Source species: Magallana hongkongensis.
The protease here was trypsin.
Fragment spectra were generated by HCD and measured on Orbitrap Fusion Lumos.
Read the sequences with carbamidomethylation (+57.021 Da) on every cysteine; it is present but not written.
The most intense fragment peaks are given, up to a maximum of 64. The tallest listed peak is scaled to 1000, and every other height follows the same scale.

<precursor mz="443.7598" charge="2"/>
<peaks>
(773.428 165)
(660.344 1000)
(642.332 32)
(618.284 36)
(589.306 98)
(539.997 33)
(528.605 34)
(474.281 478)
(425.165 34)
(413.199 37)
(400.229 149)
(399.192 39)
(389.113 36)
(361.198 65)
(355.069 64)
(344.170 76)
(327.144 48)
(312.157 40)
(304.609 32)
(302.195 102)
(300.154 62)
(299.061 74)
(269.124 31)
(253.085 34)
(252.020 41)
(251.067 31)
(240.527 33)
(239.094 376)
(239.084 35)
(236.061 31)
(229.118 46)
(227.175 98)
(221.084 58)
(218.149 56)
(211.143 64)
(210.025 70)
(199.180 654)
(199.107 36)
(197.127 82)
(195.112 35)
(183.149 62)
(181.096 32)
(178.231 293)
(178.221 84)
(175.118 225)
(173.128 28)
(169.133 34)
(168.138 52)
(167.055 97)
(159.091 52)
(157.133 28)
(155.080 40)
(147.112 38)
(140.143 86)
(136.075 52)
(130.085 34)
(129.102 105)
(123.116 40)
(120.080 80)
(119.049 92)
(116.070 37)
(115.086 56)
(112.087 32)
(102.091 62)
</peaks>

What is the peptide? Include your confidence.
LIADLWR (confidence 99%)

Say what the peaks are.
660.34,y5
199.18,a2
474.28,y3
175.12,y1
773.43,y6
589.31,y4
227.18,b2
344.17,y2-NH3
361.20,y2
300.15,int IAD
159.09,Imm-W
229.12,int DL
112.09,Imm-R-NH3
642.33,y5-H2O